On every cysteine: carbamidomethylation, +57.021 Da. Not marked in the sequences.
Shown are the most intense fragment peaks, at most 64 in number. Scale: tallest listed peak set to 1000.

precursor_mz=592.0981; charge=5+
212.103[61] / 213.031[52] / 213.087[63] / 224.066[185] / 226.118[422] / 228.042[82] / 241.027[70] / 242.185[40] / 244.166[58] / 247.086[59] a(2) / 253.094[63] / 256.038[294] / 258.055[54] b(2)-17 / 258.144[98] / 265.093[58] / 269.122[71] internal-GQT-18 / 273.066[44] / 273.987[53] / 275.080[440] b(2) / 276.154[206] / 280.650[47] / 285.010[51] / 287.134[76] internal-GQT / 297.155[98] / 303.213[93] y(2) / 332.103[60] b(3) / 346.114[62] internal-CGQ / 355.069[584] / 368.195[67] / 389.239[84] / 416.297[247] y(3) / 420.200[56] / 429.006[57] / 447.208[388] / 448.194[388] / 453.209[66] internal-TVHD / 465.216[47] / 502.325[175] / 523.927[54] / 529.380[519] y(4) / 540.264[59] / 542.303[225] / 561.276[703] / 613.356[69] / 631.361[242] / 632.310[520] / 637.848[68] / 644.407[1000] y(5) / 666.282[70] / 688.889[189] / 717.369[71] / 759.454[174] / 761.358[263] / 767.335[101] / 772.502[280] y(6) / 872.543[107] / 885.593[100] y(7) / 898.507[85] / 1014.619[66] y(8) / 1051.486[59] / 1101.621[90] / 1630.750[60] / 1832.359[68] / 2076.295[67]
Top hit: NCGQTVHDEVANKQTMEELKDLLKR
Estimated probability: 90%
Formula: C122H206N38O43S2; Precursor mass error: -0.0 ppm; Explained intensity: 31%; Bonds covered: 9 of 24; Protein match: Hepatocyte growth factor-regulated tyrosine kinase substrate (HGS, O14964); Organism: Homo sapiens

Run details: The sample was sourced from Homo sapiens. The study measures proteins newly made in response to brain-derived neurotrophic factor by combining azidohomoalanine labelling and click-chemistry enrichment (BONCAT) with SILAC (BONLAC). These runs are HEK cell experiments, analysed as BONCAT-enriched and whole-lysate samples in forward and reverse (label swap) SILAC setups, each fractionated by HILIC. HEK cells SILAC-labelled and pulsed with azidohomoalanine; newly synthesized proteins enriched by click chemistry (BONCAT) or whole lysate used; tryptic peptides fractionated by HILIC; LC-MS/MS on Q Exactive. Sample details: material: cultured cells; fraction: HILIC fraction 13. The sample was digested using trypsin. Fragmentation was carried out by HCD.